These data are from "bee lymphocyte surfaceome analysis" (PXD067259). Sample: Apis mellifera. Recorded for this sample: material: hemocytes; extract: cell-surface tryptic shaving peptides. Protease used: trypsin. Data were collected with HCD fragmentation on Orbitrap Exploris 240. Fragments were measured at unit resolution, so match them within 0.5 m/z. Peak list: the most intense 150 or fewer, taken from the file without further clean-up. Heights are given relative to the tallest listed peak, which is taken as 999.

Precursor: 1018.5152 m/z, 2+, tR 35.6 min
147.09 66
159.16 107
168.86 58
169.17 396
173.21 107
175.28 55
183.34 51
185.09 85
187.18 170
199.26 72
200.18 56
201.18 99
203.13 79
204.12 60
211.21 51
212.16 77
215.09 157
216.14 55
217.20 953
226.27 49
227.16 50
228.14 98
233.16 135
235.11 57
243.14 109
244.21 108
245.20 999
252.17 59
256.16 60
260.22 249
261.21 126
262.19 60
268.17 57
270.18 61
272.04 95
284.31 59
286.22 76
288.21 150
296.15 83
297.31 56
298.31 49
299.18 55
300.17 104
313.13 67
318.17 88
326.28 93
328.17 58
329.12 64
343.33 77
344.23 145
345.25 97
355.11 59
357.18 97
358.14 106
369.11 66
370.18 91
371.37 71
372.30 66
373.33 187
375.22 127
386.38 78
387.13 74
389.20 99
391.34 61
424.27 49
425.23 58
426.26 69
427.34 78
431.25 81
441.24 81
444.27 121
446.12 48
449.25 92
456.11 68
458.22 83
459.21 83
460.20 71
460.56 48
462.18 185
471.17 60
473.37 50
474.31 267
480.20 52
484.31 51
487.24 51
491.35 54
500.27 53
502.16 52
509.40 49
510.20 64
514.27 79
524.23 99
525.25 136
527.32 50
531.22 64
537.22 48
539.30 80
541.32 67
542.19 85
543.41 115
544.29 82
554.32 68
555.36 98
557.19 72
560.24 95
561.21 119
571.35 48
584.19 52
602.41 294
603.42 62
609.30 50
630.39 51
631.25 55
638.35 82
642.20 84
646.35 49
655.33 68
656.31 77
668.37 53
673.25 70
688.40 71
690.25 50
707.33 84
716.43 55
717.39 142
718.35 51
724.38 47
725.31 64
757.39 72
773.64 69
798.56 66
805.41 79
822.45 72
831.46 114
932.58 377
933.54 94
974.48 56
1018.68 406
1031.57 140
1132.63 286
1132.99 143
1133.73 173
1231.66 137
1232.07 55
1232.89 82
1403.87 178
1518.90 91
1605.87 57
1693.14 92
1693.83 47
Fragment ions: y1 +K = 147.09, y2 +L = 260.22, y3 +I = 373.33, y4 +T = 474.31, y6 +GA = 602.41, y7 +D = 717.39, y8 +N = 831.46, y9 +T = 932.58, y10 +V = 1031.57, y11 +T = 1132.63, y12 +V = 1231.66, y14 +GD = 1403.87, y15 +D = 1518.90, y16 +S = 1605.87, b2 +LM = 245.20, b3 +V = 344.23, b4 +S = 431.25, b7 +SDG = 690.25, b8 +D = 805.41, y2-NH3 = 243.14, y5-H2O = 527.32, b2-H2O = 227.16, b2-NH3 = 228.14, b3-H2O = 326.28, b5-H2O = 500.27, a2 = 217.20, y6 isotope = 603.42, y7 isotope = 718.35, y9 isotope = 933.54
Top candidate: LMVSSDGDVTVTNDGATILK - 99%
Elemental formula: C85H146N22O33S | Mass error: +0.7 ppm | Intensity explained: 36% | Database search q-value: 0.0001 | Protein: T-complex protein 1 subunit epsilon (409825, A0A7M7R401)